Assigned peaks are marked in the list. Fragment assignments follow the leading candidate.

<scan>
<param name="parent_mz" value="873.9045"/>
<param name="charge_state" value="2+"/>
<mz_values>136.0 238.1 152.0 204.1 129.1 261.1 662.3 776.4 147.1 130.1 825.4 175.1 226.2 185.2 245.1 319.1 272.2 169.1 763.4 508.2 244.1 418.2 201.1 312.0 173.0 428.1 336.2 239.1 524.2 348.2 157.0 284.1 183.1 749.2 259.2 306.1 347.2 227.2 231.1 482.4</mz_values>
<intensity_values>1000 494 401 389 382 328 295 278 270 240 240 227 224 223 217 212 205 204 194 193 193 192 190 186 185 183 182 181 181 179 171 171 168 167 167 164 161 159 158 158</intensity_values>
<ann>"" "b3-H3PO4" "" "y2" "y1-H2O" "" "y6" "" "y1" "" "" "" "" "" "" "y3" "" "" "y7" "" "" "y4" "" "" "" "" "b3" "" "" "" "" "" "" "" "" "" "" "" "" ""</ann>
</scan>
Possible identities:
- S[+79.9663]PAINFHHTPFVDGK (almost certain, 98%)
Modifications: phosphorylation on S1 | Theoretical neutral mass: 1745.7927 Da | Error: +1.0 ppm | Share of listed intensity explained: 27% | From protein: Janus kinase and microtubule-interacting protein 3 (Jakmip3, Q5DTN8)

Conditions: Material from Mus musculus was analysed. Acquired on Orbitrap Fusion Lumos. The fragment scans are low resolution (about ±0.5 m/z).